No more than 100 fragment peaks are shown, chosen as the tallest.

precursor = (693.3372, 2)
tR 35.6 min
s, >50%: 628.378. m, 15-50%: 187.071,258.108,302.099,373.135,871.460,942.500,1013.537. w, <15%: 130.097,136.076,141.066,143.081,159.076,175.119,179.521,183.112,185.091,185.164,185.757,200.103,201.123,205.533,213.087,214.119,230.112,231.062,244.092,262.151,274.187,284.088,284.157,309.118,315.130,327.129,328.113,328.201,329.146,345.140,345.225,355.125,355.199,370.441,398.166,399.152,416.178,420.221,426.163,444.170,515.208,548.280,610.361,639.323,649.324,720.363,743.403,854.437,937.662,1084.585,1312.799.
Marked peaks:
| m/z | ion |
|---|---|
| 143.081 | int. AA |
| 159.076 | a2+ |
| 175.119 | y1+ |
| 185.091 | int. PS |
| 187.071 | b2+ |
| 200.103 | int. AQ |
| 213.087 | int. DP |
| 214.119 | int. AAA |
| 231.062 | int. DD |
| 244.092 | int. QD |
| 258.108 | int. DAA |
| 274.187 | y2+ |
| 284.088 | b3-H2O+ |
| 302.099 | b3+ |
| 315.130 | int. AQD |
| 328.201 | y3-NH3+ |
| 329.146 | int. DAAA |
| 345.140 | a4+ |
| 345.225 | y3+ |
| 355.125 | b4-H2O+ |
| 355.199 | int. PSVA |
| 373.135 | b4+ |
| 416.178 | a5+ |
| 426.163 | b5-H2O+ |
| 444.170 | b5+ |
| 515.208 | b6+ |
| 610.361 | y6-H2O+ |
| 628.378 | y6+ |
| 743.403 | y7+ |
| 854.437 | y8-NH3+ |
| 871.460 | y8+ |
| 942.500 | y9+ |
| 1013.537 | y10+ |
Leading candidate: ADDAAAQDPSVAVR
Confidence: firm
Close rivals: none close
PTMs: none | Chemical formula: C56H92N18O23 | Theoretical neutral mass: 1384.6583 Da | Share of listed intensity explained: 85% | Protein match: leucine--tRNA ligase (PTSG_10153, F2UQG4) | Species: Salpingoeca rosetta | Order taken from the database: A1-D2, P9-V11

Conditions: The proteins were cleaved with trypsin.